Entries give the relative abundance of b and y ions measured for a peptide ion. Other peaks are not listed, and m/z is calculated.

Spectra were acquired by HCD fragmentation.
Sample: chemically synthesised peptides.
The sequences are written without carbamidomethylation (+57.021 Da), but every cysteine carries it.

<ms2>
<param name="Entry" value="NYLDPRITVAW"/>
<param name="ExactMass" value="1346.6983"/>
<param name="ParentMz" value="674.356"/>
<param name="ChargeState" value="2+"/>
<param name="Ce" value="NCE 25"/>
<moz>205.097 276.134 278.114 375.203 391.198 476.250 487.259 506.225 535.803 536.793 572.311 617.335 759.378 842.488 872.462 957.515 973.510 1070.599 1072.579 1143.616</moz>
<h>39 36 41 2 22 1 3 11 1 6 7 3 1 100 3 36 7 47 32 45</h>
<annotation>"y_1" "y_2" "b_2" "y_3" "b_3" "y_4" "b_8++" "b_4" "y_9++" "b_9++" "b_10++" "y_10++" "b_6" "y_7" "b_7" "y_8" "b_8" "y_9" "b_9" "b_10"</annotation>
</ms2>

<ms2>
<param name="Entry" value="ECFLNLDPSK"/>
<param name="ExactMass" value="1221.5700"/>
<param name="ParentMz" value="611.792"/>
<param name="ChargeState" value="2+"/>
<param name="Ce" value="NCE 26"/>
<moz>147.113 234.145 290.081 331.198 393.721 437.149 446.225 467.256 547.271 550.233 559.309 664.276 673.352 777.360 786.436 892.387 933.504</moz>
<h>6 6 35 88 2 14 46 13 10 3 32 2 100 2 58 5 81</h>
<annotation>"y_1" "y_2" "b_2" "y_3" "y_7++" "b_3" "y_4" "y_8++" "y_9++" "b_4" "y_5" "b_5" "y_6" "b_6" "y_7" "b_7" "y_8"</annotation>
</ms2>

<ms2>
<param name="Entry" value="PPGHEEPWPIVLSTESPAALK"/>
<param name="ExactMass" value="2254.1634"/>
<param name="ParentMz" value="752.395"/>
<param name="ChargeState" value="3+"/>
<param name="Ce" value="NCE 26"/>
<moz>147.113 260.197 331.234 372.669 465.709 499.324 514.235 570.777 586.356 620.311 647.278 663.387 676.854 715.398 720.370 744.331 816.446 878.931 903.478 930.410 1016.562 1115.631 1140.547 1228.715 1239.616</moz>
<h>8 4 2 2 16 10 100 100 22 92 10 18 18 29 10 8 41 2 88 67 45 29 27 6 18</h>
<annotation>"y_1" "y_2" "y_3" "b_7++" "b_8++" "y_5" "b_9++" "b_10++" "y_6" "b_11++" "b_6" "y_13++" "b_12++" "y_7" "b_13++" "b_7" "y_8" "b_16++" "y_9" "b_8" "y_10" "y_11" "b_10" "y_12" "b_11"</annotation>
</ms2>

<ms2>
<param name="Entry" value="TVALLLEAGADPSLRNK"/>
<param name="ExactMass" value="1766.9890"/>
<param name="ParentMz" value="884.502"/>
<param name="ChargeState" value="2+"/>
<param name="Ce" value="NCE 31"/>
<moz>147.113 201.123 272.160 385.245 417.257 498.329 611.413 635.841 692.383 714.426 740.455 784.444 829.453 900.490 957.511 1028.548 1157.591 1270.675 1383.759</moz>
<h>3 15 32 26 2 16 2 3 3 100 2 3 10 8 34 28 31 28 11</h>
<annotation>"y_1" "b_2" "b_3" "b_4" "y_3" "b_5" "b_6" "y_12++" "y_13++" "y_6" "b_7" "y_15++" "y_7" "y_8" "y_9" "y_10" "y_11" "y_12" "y_13"</annotation>
</ms2>

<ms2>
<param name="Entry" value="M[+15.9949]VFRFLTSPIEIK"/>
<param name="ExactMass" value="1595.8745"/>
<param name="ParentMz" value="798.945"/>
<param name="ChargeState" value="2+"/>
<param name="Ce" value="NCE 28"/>
<moz>147.113 247.111 260.197 389.239 394.180 456.244 499.760 548.286 550.281 599.376 604.828 669.350 675.893 686.408 697.349 725.892 787.456 810.433 900.540 911.481 998.513 1047.609 1208.650 1337.692 1450.776</moz>
<h>47 5 100 26 3 3 8 10 5 34 18 40 3 15 4 7 10 16 4 23 62 5 25 72 22</h>
<annotation>"y_1" "b_2" "y_2" "y_3" "b_3" "b_7++" "b_8++" "b_9++" "b_4" "y_5" "b_10++" "b_11++" "y_11++" "y_6" "b_5" "b_12++" "y_7" "b_6" "y_8" "b_7" "b_8" "y_9" "b_10" "b_11" "b_12"</annotation>
</ms2>

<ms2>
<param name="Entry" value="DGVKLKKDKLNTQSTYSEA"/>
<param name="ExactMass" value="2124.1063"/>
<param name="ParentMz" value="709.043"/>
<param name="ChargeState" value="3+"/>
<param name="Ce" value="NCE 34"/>
<moz>173.056 219.098 272.124 306.130 385.250 400.219 442.764 469.193 506.811 513.303 563.353 620.375 641.398 670.898 734.928 778.444 828.968 910.499 954.015 1125.699 1239.742</moz>
<h>22 48 39 65 4 26 9 9 13 100 13 17 26 30 74 52 100 65 43 9 9</h>
<annotation>"b_2" "y_2" "b_3" "y_3" "b_7++" "b_4" "b_8++" "y_4" "b_9++" "b_5" "b_10++" "b_11++" "b_6" "b_12++" "b_13++" "b_14++" "b_15++" "b_16++" "b_17++" "b_10" "b_11"</annotation>
</ms2>

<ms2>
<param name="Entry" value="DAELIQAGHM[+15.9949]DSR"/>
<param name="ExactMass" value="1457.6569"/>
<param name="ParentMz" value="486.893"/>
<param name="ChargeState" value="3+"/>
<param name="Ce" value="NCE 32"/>
<moz>175.119 187.071 262.151 316.114 331.140 359.650 377.178 395.169 429.198 459.198 515.740 524.213 572.282 636.804 661.272 718.294 789.331 917.389 1030.474</moz>
<h>6 88 100 53 7 9 7 22 9 21 38 10 18 10 7 25 40 19 3</h>
<annotation>"y_1" "b_2" "y_2" "b_3" "y_5++" "y_6++" "y_3" "y_7++" "b_4" "y_8++" "y_9++" "y_4" "y_10++" "y_11++" "y_5" "y_6" "y_7" "y_8" "y_9"</annotation>
</ms2>

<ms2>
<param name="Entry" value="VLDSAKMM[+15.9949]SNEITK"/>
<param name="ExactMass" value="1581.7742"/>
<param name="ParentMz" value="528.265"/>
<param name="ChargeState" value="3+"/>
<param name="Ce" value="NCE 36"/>
<moz>147.113 213.160 248.160 328.187 361.245 490.287 549.270 584.789 604.330 628.305 685.818 691.362 742.360 838.398 969.438 1097.533</moz>
<h>53 42 100 3 24 12 34 14 11 35 52 29 24 29 58 10</h>
<annotation>"y_1" "b_2" "y_2" "b_3" "y_3" "y_4" "y_9++" "y_10++" "y_5" "y_11++" "y_12++" "y_6" "y_13++" "y_7" "y_8" "y_9"</annotation>
</ms2>

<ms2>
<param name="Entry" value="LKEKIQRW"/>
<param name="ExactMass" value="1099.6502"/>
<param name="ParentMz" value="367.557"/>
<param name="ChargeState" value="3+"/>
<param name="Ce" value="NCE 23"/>
<moz>242.186 301.674 361.198 365.722 371.229 430.243 489.257 494.290 602.341 730.436 859.478</moz>
<h>2 2 3 4 2 43 9 100 8 3 3</h>
<annotation>"b_2" "y_4++" "y_2" "y_5++" "b_3" "y_6++" "y_3" "y_7++" "y_4" "y_5" "y_6"</annotation>
</ms2>

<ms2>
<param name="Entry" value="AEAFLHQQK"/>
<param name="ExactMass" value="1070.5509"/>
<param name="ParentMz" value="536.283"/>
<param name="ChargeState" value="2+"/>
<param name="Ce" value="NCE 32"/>
<moz>147.113 201.087 270.648 272.124 275.171 327.190 400.724 403.230 419.193 436.243 500.764 532.277 540.289 653.373 669.336 797.394 800.441 871.478 925.453 1000.521</moz>
<h>14 100 4 48 6 8 21 18 9 55 10 3 62 45 7 7 39 69 6 3</h>
<annotation>"y_1" "b_2" "y_4++" "b_3" "y_2" "y_5++" "y_6++" "y_3" "b_4" "y_7++" "y_8++" "b_5" "y_4" "y_5" "b_6" "b_7" "y_6" "y_7" "b_8" "y_8"</annotation>
</ms2>

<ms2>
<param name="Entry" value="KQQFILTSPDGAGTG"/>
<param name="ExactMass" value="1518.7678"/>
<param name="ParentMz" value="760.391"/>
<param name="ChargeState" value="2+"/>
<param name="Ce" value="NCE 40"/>
<moz>177.087 234.108 257.161 362.167 385.219 430.255 532.288 574.247 645.372 661.279 758.456 859.504 946.536</moz>
<h>100 26 55 4 47 4 45 75 72 13 32 17 23</h>
<annotation>"y_2" "y_3" "b_2" "y_5" "b_3" "b_7++" "b_4" "y_7" "b_5" "y_8" "b_6" "b_7" "b_8"</annotation>
</ms2>

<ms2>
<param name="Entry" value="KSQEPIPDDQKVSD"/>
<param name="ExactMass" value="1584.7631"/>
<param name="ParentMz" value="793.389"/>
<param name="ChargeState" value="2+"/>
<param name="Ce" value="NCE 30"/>
<moz>216.134 344.193 452.206 473.235 683.372 691.326 726.870 729.341 895.452 903.405 1016.490 1113.542 1457.675</moz>
<h>6 10 10 35 100 19 26 6 35 84 6 35 10</h>
<annotation>"b_2" "b_3" "y_8++" "b_4" "b_6" "y_6" "b_13++" "y_13++" "b_8" "y_8" "y_9" "y_10" "y_13"</annotation>
</ms2>

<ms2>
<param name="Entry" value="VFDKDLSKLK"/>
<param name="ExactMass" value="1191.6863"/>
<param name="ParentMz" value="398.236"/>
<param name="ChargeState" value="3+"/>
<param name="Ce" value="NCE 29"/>
<moz>147.113 247.144 260.197 294.708 388.292 416.269 473.782 475.324 490.266 547.316 588.408 605.293 703.435 831.530 946.557</moz>
<h>18 4 12 3 5 28 45 18 5 100 14 3 31 9 5</h>
<annotation>"y_1" "b_2" "y_2" "y_5++" "y_3" "y_7++" "y_8++" "y_4" "b_4" "y_9++" "y_5" "b_5" "y_6" "y_7" "y_8"</annotation>
</ms2>

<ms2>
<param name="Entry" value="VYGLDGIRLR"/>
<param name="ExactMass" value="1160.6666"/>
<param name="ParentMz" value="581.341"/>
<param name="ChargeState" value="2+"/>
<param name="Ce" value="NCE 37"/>
<moz>175.119 263.139 288.203 307.708 320.160 450.275 531.806 614.410 874.478 899.542 1062.605</moz>
<h>96 14 12 100 22 11 44 17 9 20 6</h>
<annotation>"y_1" "b_2" "y_2" "y_5++" "b_3" "y_8++" "y_9++" "y_5" "b_8" "y_8" "y_9"</annotation>
</ms2>